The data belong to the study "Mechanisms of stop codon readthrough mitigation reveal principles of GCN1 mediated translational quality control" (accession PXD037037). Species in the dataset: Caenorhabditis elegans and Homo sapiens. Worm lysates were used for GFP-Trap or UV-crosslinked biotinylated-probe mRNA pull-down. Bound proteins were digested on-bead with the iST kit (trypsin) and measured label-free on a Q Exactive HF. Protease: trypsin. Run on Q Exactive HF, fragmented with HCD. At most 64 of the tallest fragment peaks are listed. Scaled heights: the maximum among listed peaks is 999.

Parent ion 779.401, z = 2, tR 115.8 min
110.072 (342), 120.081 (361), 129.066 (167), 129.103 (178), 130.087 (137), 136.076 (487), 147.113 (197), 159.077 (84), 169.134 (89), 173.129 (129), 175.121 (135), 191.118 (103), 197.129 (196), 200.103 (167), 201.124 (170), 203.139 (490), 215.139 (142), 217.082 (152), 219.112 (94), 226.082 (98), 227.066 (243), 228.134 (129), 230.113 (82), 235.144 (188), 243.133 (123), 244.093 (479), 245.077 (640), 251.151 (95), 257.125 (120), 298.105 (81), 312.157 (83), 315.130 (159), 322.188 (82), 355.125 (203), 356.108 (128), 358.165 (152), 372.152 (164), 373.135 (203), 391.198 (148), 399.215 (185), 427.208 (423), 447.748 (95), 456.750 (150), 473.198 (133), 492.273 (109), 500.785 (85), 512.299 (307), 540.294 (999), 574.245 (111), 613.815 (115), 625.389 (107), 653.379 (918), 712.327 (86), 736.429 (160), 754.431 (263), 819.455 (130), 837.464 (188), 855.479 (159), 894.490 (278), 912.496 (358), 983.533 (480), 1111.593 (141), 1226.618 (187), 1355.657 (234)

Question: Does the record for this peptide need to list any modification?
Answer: No reportable modification.

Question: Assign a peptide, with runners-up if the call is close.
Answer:
1. AFAHLITTGAQDELA [0.99]

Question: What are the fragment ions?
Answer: imm. H at 110.072, imm. F at 120.081, internal GA at 129.066, internal TG at 159.077, a2+ at 191.118, internal IT-H2O at 197.129, internal AQ at 200.103, y2+ at 203.139, internal IT at 215.139, internal DE-CO at 217.082, b2+ at 219.112, internal DE-H2O at 227.066, internal TGA at 230.113, internal EL at 243.133, internal QD at 244.093, internal DE at 245.077, internal HL at 251.151, internal GAQ at 257.125, internal AQD at 315.130, internal AHL at 322.188, internal QDE-H2O at 355.125, internal GAQD at 372.152, internal QDE at 373.135, a4+ at 399.215, b4+ at 427.208, b9-H2O++ at 447.748, b9++ at 456.750, b10++ at 492.273, a5+ at 512.299, b5+ at 540.294, b12++ at 613.815, b6+ at 653.379, b7+ at 754.431, b8-H2O+ at 837.464, b8+ at 855.479, b9-H2O+ at 894.490, b9+ at 912.496, b10+ at 983.533, b11+ at 1111.593, b12+ at 1226.618, b13+ at 1355.657

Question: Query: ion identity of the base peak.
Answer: The peak at m/z 540.294 is b5+: the first 5 residues (AFAHL), charge 1+.

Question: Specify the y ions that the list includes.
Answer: y2.

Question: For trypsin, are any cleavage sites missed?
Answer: None were missed.